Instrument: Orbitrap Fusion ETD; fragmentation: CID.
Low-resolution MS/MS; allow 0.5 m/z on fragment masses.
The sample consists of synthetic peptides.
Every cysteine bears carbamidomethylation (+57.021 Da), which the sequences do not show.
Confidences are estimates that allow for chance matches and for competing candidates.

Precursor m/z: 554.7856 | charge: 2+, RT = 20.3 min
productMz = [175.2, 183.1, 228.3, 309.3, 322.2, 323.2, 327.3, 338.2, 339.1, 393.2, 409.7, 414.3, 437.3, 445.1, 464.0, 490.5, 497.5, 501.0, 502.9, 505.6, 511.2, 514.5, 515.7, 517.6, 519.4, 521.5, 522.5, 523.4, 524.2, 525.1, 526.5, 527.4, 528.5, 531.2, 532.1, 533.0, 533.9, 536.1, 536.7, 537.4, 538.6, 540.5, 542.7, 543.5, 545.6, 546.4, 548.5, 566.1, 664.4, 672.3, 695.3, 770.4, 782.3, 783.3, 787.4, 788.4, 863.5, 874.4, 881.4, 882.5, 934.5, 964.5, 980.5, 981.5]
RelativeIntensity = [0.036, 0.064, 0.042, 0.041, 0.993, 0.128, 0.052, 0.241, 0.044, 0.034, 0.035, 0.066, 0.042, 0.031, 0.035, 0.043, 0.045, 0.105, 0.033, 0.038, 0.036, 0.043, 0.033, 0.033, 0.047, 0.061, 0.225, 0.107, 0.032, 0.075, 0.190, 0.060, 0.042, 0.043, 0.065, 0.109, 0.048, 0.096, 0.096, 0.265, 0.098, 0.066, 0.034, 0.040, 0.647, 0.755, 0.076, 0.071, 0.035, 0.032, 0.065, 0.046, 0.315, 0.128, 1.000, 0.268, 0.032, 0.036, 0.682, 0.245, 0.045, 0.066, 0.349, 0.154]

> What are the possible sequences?
KVVSEEDFR
Confidence: 0.99
Also possible: -

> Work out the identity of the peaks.
175.2: y1
322.2: y2
437.3: y3
695.3: y5
782.3: y6
881.4: y7
980.5: y8
228.3: b2
327.3: b3
414.3: b4
543.5: b5
672.3: b6
787.4: b7
934.5: b8
863.5: y7-H2O
309.3: b3-H2O
770.4: b7-NH3
545.6: precursor-H2O++
783.3: y6 iso1
788.4: b7 iso1
882.5: y7 iso1
981.5: y8 iso1

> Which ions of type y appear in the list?
y1, y2, y3, y5, y6, y7 and y8.